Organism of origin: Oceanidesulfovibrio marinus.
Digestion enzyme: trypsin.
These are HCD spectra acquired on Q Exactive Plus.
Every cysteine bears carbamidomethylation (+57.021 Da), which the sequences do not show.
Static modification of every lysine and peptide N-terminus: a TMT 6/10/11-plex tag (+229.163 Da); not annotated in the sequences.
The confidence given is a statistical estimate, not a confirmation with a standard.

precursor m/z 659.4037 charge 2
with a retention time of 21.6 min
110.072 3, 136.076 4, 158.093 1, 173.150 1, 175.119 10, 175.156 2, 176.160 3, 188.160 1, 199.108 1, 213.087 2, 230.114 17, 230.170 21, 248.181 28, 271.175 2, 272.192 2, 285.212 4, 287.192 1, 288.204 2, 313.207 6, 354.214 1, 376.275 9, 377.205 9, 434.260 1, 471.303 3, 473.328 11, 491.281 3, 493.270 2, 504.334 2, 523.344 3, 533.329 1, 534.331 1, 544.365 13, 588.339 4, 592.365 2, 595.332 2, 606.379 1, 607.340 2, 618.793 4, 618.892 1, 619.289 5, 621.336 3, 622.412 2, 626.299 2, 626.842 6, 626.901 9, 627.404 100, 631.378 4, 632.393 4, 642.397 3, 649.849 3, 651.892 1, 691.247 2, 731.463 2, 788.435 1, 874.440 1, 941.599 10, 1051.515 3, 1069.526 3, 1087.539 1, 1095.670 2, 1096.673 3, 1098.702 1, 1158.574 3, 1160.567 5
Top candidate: M[+15.9949]PLVQQK 0.90
Modified residues: oxidation on M1
Theoretical neutral mass: 1316.7892 Da
Backbone bonds with an ion: 5 of 6
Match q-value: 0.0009
Taxon: Oceanidesulfovibrio marinus
Precursor neutral mass: 1316.793 Da
Stretches of unproven order: P2-L3
Fragment assignments: 627.404 (precursor-CH4SO++), 230.170 (tag ion), 941.599 (y6), 377.205 (b1), 376.275 (y1), 632.393 (y3), 523.344 (b3-CH4SO), 471.303 (y6++), 504.334 (y2), 731.463 (y4), 622.412 (b4-CH4SO)